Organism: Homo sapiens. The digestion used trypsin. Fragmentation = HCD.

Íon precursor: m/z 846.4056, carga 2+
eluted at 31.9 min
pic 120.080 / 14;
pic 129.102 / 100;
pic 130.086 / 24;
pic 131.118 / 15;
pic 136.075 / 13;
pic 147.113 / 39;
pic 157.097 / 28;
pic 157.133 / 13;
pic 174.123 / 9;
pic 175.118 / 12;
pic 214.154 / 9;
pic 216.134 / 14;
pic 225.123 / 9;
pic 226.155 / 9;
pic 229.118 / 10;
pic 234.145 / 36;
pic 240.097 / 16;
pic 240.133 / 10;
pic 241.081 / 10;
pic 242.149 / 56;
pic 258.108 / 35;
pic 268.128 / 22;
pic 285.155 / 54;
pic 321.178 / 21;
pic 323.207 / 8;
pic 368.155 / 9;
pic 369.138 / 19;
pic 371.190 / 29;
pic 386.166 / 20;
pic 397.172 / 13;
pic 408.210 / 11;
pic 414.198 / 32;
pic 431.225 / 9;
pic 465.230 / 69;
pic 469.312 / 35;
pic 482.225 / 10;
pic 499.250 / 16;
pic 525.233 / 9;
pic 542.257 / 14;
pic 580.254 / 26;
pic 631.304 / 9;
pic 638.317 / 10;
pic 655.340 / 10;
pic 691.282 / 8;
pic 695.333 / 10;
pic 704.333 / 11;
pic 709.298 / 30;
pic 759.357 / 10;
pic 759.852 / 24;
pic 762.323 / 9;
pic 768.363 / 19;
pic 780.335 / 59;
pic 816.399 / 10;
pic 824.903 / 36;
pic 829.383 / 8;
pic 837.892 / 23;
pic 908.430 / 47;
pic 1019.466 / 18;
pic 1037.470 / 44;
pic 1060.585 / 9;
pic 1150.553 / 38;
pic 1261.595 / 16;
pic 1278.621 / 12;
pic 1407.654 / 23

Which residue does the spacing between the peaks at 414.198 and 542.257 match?
The observed gap, 128.059, agrees with the residue mass of glutamine (Q), 128.059.

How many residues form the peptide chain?
15 amino acid residues.

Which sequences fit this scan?
[Carbamyl]-LQEQLEKAEDGSSSK (0.99)

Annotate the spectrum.
129.102: a1
465.230: y5
780.335: y8
242.149: internal QL
285.155: b2
908.430: y9
1037.470: y10
147.113: y1
1150.553: y11
234.145: y2
258.108: internal QE
414.198: b3
709.298: y7
371.190: internal EQL
157.097: b1
580.254: y6
130.086: y1-NH3
759.852: y14-NH3(2+)
837.892: precursor-NH3(2+)
1407.654: y13
268.128: b2-NH3
321.178: y3
386.166: internal QEQ
768.363: y14(2+)
1019.466: y10-H2O
1261.595: y12-NH3
499.250: internal QEQL
240.097: internal QE-H2O
216.134: y2-H2O
542.257: b4
397.172: b3-NH3
1278.621: y12
704.333: y13(2+)
408.210: y4
695.333: y13-H2O(2+)
759.357: y14-H2O(2+)
655.340: b5
638.317: b5-NH3
631.304: y12-NH3(2+)
525.233: b4-NH3
214.154: internal QL-CO
762.323: y8-H2O
368.155: internal QEQ-H2O
691.282: y7-H2O

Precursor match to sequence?
Calculated m/z: 846.4078; error: -2.6 ppm.

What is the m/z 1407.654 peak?
The annotation at m/z 1407.654 is y13, which stands for the last 13 residues (EQLEKAEDGSSSK), charge 1+.